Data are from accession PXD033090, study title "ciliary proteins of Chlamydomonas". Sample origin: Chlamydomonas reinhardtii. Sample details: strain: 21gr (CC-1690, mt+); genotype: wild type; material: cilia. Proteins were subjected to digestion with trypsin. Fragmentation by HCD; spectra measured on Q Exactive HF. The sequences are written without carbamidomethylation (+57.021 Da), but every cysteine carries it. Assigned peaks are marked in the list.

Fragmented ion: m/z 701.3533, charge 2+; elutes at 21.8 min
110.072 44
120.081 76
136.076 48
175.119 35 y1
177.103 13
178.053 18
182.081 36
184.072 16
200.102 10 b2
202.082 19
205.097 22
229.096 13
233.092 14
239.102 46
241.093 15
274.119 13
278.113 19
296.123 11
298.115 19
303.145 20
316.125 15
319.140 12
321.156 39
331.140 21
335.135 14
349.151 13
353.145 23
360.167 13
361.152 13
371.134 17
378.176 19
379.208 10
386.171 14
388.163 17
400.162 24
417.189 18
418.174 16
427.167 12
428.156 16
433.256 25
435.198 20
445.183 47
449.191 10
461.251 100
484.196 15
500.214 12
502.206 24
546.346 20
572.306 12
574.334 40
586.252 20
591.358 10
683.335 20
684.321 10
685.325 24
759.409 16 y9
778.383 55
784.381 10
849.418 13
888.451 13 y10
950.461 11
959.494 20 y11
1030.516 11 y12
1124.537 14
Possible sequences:
1) QATAAAEAAATGAAAR [weak, 45%]
2) GLMGGSPAAGSNRAR [very weak, 15%]
Precursor neutral mass: 1400.692 Da